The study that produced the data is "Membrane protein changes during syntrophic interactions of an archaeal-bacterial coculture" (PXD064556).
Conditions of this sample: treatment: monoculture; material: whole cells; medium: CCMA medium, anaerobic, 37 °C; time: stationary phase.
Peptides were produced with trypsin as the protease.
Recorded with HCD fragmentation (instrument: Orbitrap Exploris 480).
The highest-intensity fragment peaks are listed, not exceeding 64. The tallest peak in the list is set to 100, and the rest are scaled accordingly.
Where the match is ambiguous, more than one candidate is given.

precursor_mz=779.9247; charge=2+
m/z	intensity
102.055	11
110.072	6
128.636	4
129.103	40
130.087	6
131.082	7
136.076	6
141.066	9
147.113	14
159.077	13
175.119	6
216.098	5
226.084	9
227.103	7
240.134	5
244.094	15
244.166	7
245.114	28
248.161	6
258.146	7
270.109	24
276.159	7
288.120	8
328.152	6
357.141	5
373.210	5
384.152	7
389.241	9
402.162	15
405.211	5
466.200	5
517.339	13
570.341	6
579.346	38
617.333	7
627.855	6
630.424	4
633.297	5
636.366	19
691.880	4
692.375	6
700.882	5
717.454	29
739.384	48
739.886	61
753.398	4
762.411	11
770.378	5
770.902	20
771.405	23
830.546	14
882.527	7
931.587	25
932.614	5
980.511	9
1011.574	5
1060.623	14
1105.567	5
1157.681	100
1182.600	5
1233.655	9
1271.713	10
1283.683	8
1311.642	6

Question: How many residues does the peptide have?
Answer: A total of 14 residues.

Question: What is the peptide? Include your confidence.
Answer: GTENPETISIKIEK (confidence 99%)

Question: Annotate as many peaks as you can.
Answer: 102.055 [imm E], 129.103 [y(1)-18], 130.087 [y(1)-17], 131.082 [a(2)], 141.066 [b(2)-18], 147.113 [y(1)], 159.077 [b(2)], 216.098 [internal EN-28], 226.084 [internal EN-18], 227.103 [internal PE], 244.094 [internal EN], 258.146 [y(2)-18], 270.109 [b(3)-18], 276.159 [y(2)], 288.120 [b(3)], 328.152 [internal PET], 384.152 [b(4)-18], 389.241 [y(3)], 402.162 [b(4)], 517.339 [y(4)], 570.341 [y(10)-18(2+)], 579.346 [y(10)(2+)], 627.855 [y(11)-17(2+)], 630.424 [y(5)], 636.366 [y(11)(2+)], 691.880 [y(12)-18(2+)], 692.375 [y(12)-17(2+)], 700.882 [y(12)(2+)], 717.454 [y(6)], 771.405 [parent-17(2+)], 830.546 [y(7)], 931.587 [y(8)], 1060.623 [y(9)], 1157.681 [y(10)], 1271.713 [y(11)], 1283.683 [b(12)]